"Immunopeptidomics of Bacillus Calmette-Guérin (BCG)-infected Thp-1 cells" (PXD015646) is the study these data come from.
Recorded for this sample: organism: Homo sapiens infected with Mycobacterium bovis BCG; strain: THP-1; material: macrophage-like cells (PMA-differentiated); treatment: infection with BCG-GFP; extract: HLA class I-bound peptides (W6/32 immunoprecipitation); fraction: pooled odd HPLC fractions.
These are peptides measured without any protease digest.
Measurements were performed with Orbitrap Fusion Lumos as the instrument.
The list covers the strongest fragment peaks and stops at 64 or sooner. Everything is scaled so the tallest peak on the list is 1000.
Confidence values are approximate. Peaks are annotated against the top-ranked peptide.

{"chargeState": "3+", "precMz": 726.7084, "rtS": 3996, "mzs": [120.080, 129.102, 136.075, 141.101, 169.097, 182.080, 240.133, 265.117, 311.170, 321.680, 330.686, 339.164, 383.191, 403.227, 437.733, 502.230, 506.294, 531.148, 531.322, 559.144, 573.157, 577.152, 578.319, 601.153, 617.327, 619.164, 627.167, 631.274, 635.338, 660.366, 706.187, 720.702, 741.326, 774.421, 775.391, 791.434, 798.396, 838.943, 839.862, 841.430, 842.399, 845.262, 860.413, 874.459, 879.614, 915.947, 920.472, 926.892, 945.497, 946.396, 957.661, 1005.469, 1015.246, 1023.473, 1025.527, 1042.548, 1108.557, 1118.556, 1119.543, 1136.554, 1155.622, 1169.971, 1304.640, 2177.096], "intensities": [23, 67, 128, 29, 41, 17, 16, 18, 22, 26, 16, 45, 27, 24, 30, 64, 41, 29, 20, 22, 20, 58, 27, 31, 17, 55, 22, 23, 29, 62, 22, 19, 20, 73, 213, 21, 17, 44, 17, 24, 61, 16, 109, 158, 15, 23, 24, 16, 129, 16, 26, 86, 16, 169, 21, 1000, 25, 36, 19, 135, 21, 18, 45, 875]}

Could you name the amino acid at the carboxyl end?
D (aspartate).

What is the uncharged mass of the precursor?
2177.103 Da = 3 × (m/z − 1.00728).

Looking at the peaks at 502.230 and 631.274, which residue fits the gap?
The gap comes to 129.044. The residue that fits is glutamate (E), residue mass 129.043.

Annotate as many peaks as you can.
136.075 = Y immonium; 141.101 = internal PA-CO; 169.097 = internal PA; 265.117 = internal TY; 311.170 = a3; 321.680 = y5-H2O²⁺; 330.686 = y5²⁺; 339.164 = b3; 383.191 = internal PAVD; 403.227 = y3; 437.733 = y7²⁺; 502.230 = b4; 506.294 = internal KTYL; 531.322 = y4; 578.319 = y10²⁺; 631.274 = b5; 660.366 = y5; 720.702 = p-H2O³⁺; 774.421 = y13²⁺; 775.391 = y6; 838.943 = y14²⁺; 842.399 = b7-H2O; 860.413 = b7; 874.459 = y7; 920.472 = y15²⁺; 945.497 = y8; 1005.469 = b8-H2O; 1023.473 = b8; 1025.527 = y9-NH3; 1042.548 = y9; 1108.557 = a9; 1118.556 = b9-H2O; 1136.554 = b9; 1155.622 = y10; 1304.640 = b11

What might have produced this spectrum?
[-17.0265]-QNLYEKTYLPAVDEKLRD - almost certain, 99%

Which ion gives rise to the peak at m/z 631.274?
It is b5 at m/z 631.274: the first 5 residues (QNLYE), charge 1+.